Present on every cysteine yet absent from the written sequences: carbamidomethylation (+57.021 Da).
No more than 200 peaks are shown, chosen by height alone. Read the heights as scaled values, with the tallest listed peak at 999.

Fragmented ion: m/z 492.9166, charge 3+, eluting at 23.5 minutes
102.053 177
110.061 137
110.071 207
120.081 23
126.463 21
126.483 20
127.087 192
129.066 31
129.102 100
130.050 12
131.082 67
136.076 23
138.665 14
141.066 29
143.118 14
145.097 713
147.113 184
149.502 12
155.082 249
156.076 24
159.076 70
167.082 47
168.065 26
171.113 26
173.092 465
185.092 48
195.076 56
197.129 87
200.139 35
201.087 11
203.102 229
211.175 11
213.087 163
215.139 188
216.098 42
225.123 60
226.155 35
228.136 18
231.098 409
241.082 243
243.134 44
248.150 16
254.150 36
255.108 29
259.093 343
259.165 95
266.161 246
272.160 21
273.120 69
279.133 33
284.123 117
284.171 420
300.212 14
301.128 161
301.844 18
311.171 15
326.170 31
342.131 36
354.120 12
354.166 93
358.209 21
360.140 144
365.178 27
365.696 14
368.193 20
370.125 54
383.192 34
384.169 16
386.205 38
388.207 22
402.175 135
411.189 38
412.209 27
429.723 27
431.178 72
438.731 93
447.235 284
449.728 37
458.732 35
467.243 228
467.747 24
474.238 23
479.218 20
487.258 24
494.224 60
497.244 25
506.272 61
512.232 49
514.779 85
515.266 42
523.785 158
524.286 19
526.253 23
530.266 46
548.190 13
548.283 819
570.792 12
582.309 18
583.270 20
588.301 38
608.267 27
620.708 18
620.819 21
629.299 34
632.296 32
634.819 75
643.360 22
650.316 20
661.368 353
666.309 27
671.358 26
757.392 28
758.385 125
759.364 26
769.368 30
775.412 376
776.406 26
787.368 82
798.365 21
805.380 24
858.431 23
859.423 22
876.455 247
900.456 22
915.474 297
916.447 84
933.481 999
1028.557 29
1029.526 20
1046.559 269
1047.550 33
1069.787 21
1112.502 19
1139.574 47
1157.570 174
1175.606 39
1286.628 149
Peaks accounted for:
110.07 Imm-H
129.10 y1-H2O+
131.08 int(GT-CO)
136.08 Imm-Y
141.07 int(GT-H2O)
143.12 int(LG-CO)
145.10 a2+
147.11 y1+
155.08 b2-H2O+
159.08 int(GT)
171.11 int(LG)
173.09 b2+
197.13 int(IT-H2O)
200.14 int(NI-CO)
203.10 int(TE-CO)
213.09 int(TE-H2O)
215.14 int(IT)
216.10 int(TN)
225.12 int(EL-H2O)
228.14 int(NI)
231.10 int(TE)
241.08 int(EE-H2O)
243.13 int(EL)
254.15 int(LGT-H2O)
255.11 int(GTN-H2O)
259.09 int(EE)
266.16 y2-H2O+
272.16 int(LGT)
273.12 int(GTN)
284.12 b3-H2O+
284.17 y2+
301.13 int(YH)
342.13 int(TEE-H2O)
360.14 int(TEE)
384.17 int(TYH-H2O)
386.21 int(LGTN)
388.21 y6++
402.18 int(TYH)
429.72 y7-H2O++
431.18 b4+
438.73 y7++
447.24 y3+
458.73 y8-NH3++
467.24 y8++
467.75 y8++ 13C
514.78 y9-H2O++
515.27 y9-NH3++
523.79 y9++
524.29 y9++ 13C
526.25 b5-H2O+
530.27 y4-H2O+
548.28 y4+
583.27 b6-H2O+
588.30 y10++
643.36 y5-H2O+
661.37 y5+
757.39 y6-H2O+
758.39 y6-NH3+
775.41 y6+
798.37 b8-H2O+
859.42 y7-NH3+
876.46 y7+
915.47 y8-H2O+
916.45 y8-NH3+
933.48 y8+
1028.56 y9-H2O+
1029.53 y9-NH3+
1046.56 y9+
1175.61 y10+
1286.63 y11-H2O+
Proposed sequence: ATEELGTNITYHK
Confidence: 99%
Lower-ranked matches: none close
Modified residues: none
Precursor mass error: +1.6 ppm
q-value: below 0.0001

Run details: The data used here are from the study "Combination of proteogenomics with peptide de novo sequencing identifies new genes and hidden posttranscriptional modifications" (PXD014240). The sample analysed here came from Sordaria macrospora. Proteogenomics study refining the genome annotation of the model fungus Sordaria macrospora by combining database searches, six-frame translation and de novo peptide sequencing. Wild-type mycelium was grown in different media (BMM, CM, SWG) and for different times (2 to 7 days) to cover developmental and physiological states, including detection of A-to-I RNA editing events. Sample details: strain: R19027 (wild type); genotype: wild type; genome: PRJNA391581; material: mycelium; time: 7 days; medium: BMM liquid medium; method: trypsin digestion, pH 8. Protease for the digest: trypsin.